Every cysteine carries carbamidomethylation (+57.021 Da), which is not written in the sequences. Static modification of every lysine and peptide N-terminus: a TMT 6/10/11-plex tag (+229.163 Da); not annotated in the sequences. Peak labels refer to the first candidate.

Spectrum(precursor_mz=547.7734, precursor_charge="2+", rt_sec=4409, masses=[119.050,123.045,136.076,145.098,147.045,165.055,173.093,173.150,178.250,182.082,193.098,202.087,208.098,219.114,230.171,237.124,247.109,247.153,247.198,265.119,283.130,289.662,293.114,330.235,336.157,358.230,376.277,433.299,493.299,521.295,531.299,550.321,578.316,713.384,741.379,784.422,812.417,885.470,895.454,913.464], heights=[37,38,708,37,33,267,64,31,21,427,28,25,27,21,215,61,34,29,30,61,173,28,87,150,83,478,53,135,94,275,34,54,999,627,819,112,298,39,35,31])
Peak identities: 182.082: y1 +Y | 283.130: y2 +T | 358.230: b1 +Q | 521.295: b2 +Y | 578.316: b3 +G | 741.379: b4 +Y | 812.417: b5 +A | 913.464: b6 +T | 265.119: y2-H2O | 336.157: y3-H2O | 895.454: b6-H2O | 330.235: a1 | 493.299: a2 | 550.321: a3 | 713.384: a4 | 784.422: a5 | 885.470: a6 | 145.098: internal-AT-CO | 173.093: internal-AT | 136.076: imm. Y | 230.171: intact tag
Putative peptide: QYGYATY (prob. 99%)
Molecular formula: C49[13C]4H72N9[15N]O15 | Theoretical neutral mass: 1093.5283 Da | Share of listed intensity explained: 85% | Bonds covered: 6 of 6 | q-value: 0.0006 | Protein: Putative cell wall binding repeat 2-containing protein (Dhaf_4483, B8FWI6) | Protein positions: 420-426 | Taxon: Desulfitobacterium hafniense | Precursor neutral mass: 1093.532 Da | Specificity: one end was not made by the enzyme

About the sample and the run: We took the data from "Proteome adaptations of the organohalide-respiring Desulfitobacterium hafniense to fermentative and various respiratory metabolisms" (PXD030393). The origin of the sample is Desulfitobacterium hafniense DCB-2. Protein digestion was performed with trypsin. Fragmentation was carried out by HCD, with Orbitrap Fusion Lumos as the instrument.